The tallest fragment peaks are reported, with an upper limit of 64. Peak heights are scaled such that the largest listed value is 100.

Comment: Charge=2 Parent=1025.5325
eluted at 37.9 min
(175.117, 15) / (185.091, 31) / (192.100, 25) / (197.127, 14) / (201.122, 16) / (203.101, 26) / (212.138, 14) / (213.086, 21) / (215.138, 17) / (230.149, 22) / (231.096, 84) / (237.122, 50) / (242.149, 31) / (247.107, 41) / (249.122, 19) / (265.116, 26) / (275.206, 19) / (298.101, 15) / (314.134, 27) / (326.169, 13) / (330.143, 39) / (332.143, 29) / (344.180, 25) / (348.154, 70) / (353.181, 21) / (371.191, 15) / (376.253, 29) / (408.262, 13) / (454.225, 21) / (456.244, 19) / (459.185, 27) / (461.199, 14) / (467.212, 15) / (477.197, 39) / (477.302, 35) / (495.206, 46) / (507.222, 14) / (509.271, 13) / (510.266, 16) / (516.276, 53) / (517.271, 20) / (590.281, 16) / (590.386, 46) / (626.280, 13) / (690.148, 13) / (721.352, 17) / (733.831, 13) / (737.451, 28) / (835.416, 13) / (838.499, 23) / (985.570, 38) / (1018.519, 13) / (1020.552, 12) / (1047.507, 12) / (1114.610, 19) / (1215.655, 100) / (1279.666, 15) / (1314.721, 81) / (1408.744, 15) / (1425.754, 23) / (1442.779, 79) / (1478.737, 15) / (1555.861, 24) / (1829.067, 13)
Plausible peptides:
* YTTEIQVTEFTFLTTKK | almost certain, 99%
Modifications: none; Elemental formula: C95H148N20O30; Calculated monoisotopic mass: 2049.0670 Da; Mass error: -8.1 ppm; Bond coverage: 13 of 16; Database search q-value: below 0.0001; Source protein: Single-stranded DNA-binding protein (Fjoh_1538, A5FJQ5); Position in protein: 97-113; Protein's organism: Flavobacterium johnsoniae; Observed mass: 2049.050 Da; Residues the ladder does not order: Y1-T2, T3-E4
Marked peaks:
m/z 185.091: internal TT-18
m/z 197.127: internal LT-18
m/z 201.122: internal VT
m/z 203.101: internal TT
m/z 212.138: internal TK-18
m/z 213.086: internal TE-18
m/z 215.138: internal LT
m/z 230.149: internal TK
m/z 231.096: internal TE
m/z 237.122: a2
m/z 242.149: internal IQ
m/z 247.107: b2-18
m/z 249.122: internal FT
m/z 265.116: b2
m/z 275.206: y2
m/z 314.134: internal TTE-18
m/z 326.169: internal TEI-18
m/z 332.143: internal TTE
m/z 344.180: internal TEI
m/z 348.154: b3-18
m/z 353.181: internal EIQ-18
m/z 371.191: internal EIQ
m/z 376.253: y3
m/z 467.212: a4
m/z 477.197: b4-18
m/z 477.302: y4
m/z 495.206: b4
m/z 509.271: internal FTFL
m/z 590.281: b5-18
m/z 590.386: y5
m/z 737.451: y6
m/z 835.416: b7
m/z 838.499: y7
m/z 985.570: y8
m/z 1114.610: y9
m/z 1215.655: y10
m/z 1314.721: y11
m/z 1425.754: y12-17
m/z 1442.779: y12
m/z 1555.861: y13

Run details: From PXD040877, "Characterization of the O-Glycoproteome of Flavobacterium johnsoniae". Organism(s): Flavobacterium johnsoniae UW101. Recorded for this sample: strain: UW101; material: soluble fraction; extract: SDS-PAGE gel bands, trypsin digest. The digestion used trypsin. The data come from Orbitrap Fusion Lumos.